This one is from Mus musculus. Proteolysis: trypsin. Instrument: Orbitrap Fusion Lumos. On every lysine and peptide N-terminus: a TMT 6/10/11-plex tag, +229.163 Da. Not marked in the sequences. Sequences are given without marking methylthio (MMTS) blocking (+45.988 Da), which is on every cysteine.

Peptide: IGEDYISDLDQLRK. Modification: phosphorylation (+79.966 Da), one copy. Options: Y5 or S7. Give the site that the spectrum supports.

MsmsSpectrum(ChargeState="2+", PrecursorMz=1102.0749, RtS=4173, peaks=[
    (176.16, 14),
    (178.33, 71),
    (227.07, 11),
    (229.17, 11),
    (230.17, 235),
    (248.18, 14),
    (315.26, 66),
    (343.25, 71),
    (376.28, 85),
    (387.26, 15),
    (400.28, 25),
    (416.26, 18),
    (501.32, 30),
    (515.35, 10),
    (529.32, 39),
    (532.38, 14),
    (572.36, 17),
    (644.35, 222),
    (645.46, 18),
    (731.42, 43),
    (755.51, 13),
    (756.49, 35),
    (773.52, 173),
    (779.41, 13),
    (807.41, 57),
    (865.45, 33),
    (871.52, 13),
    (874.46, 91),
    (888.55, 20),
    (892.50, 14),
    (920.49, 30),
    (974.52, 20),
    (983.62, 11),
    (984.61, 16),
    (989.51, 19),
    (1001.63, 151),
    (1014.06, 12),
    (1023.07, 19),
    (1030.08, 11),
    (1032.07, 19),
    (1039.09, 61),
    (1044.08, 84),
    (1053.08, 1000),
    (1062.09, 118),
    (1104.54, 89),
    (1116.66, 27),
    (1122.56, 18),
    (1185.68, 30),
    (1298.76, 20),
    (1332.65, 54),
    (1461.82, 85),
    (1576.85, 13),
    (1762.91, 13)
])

The modification is placed on S7, which gives IGEDYIS[+79.9663]DLDQLRK. Agreement with b(5) at 807.41 and b(6) at 920.49 is found for S7 but not for Y5.

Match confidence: 99%
Fragment matches: 230.17: cleaved tag, 315.26: a(1), 343.25: b(1), 376.28: y(1), 400.28: b(2), 501.32: a(3), 515.35: y(2)-NH3, 529.32: b(3), 532.38: y(2), 644.35: b(4), 645.46: y(3), 731.42: y(10)-H3PO4 2+, 755.51: y(4)-H2O, 756.49: y(4)-NH3, 773.52: y(4), 779.41: a(5), 807.41: b(5), 865.45: b(13)-H3PO4 2+, 871.52: y(5)-NH3, 888.55: y(5), 892.50: a(6), 920.49: b(6), 983.62: y(6)-H2O, 984.61: y(6)-NH3, 989.51: b(7)-H3PO4, 1001.63: y(6), 1053.08: precursor-H3PO4 2+, 1104.54: b(8)-H3PO4, 1116.66: y(7), 1185.68: y(8)-H3PO4, 1298.76: y(9)-H3PO4, 1332.65: b(10)-H3PO4, 1461.82: y(10)-H3PO4, 1576.85: y(11)-H3PO4, 1762.91: y(13)-H3PO4